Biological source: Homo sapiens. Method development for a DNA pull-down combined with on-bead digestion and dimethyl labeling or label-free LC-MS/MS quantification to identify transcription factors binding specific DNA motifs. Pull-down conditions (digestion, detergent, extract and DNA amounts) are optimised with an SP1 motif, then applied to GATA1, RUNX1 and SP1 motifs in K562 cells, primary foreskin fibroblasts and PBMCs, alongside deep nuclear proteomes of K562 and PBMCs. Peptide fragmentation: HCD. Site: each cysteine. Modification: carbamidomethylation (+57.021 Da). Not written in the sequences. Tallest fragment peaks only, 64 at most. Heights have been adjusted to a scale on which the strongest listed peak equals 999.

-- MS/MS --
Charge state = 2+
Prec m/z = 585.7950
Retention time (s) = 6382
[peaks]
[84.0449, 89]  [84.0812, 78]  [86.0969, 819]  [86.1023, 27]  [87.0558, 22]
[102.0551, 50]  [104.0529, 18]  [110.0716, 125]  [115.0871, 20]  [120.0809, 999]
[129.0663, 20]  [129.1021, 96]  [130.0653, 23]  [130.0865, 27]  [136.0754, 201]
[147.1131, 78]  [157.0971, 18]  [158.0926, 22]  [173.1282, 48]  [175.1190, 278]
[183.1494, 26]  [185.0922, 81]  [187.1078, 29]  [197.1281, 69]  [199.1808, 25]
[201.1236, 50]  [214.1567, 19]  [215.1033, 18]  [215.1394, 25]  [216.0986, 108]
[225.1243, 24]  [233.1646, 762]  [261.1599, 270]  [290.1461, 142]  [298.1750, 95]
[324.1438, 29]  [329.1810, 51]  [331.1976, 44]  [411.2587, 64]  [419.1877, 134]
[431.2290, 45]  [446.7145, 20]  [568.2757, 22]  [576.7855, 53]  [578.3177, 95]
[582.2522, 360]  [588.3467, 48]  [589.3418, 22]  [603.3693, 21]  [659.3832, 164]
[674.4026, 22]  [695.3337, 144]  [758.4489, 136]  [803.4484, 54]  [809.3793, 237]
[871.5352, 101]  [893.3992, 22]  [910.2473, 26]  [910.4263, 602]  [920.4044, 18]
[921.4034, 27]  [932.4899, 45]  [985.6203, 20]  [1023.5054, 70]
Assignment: FLTNLYEDR, probability 99%
Molecular formula: C53H79N13O17; Calculated mass: 1169.5717 Da; Precursor mass error: +3.2 ppm; Share of listed intensity explained: 74%; Bonds covered: 8 of 8; Species: Homo sapiens
Ion assignments: 120.0809 (Imm-F), 86.0969 (Imm-L/I), 233.1646 (a2), 910.4263 (y7), 582.2522 (y4), 175.1190 (y1), 261.1599 (b2), 809.3793 (y6), 136.0754 (Imm-Y), 695.3337 (y5), 290.1461 (y2), 419.1877 (y3), 216.0986 (int. TN), 84.0449 (Imm-E-H2O), 1023.5054 (y8), 197.1281 (int. LT-H2O), 576.7855 (prec-H2O++), 329.1810 (int. LTN), 102.0551 (Imm-E), 215.1394 (int. LT), 87.0558 (Imm-N), 893.3992 (y7-NH3), 158.0926 (y1-NH3), 446.7145 (y7-H2O++)